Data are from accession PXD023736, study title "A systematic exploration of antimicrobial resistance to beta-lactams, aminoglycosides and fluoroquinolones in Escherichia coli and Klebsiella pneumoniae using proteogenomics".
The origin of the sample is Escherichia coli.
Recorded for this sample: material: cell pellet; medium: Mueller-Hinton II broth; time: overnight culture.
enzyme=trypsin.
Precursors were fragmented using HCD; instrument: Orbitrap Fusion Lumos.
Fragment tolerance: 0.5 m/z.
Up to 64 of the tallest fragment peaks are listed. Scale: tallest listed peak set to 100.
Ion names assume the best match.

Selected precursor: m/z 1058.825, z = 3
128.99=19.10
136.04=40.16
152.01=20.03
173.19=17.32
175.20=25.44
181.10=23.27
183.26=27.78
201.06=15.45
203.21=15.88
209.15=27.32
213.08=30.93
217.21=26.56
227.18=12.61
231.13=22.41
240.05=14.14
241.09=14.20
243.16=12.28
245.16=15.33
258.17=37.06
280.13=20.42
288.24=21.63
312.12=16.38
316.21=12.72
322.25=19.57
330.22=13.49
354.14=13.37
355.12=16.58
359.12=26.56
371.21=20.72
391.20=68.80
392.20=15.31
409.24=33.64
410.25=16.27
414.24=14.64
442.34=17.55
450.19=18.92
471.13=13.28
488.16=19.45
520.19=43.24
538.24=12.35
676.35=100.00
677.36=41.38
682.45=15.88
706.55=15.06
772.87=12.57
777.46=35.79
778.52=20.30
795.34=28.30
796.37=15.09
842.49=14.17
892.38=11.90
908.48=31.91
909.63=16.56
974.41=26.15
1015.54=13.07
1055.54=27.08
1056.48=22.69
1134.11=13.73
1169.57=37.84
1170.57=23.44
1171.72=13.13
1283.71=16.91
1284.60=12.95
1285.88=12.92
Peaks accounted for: 175.20 y1 +R | 322.25 y2 +F | 450.19 y3 +Q | 676.35 y5 +PE | 777.46 y6 +T | 1055.54 y8 +FM | 1169.57 y9 +N | 1283.71 y10 +N | 706.55 y11++ +K | 209.15 b2 +(pyro)-QP | 409.24 b4 +VT | 538.24 b5 +E | 795.34 b7 +QE | 391.20 b4-H2O | 520.19 b5-H2O | 181.10 a2 | 280.13 a3 | 908.48 y7 or b8 | 1134.11 y18++ or b19++ | 136.04 imm(Y) | 677.36 y5 isotope | 778.52 y6 isotope | 796.37 b7 isotope | 1056.48 y8 isotope | 1170.57 y9 isotope | 1284.60 y10 isotope
Ranked matches:
#1 (pyro)-QPVTEQEIASYYEQNKNNFMTPEQFR, near certain
Modified residues: cyclisation to pyroglutamate on the N-terminus
Elemental formula: C140H204N36O47S
Calculated mass: 3173.4400 Da
Explained intensity: 53%
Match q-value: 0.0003
Species: Escherichia coli
Observed mass: 3173.453 Da
Order taken from the database: Q1-P2, V3-T4, Q6-E7, I8-N15, F19-M20, P22-E23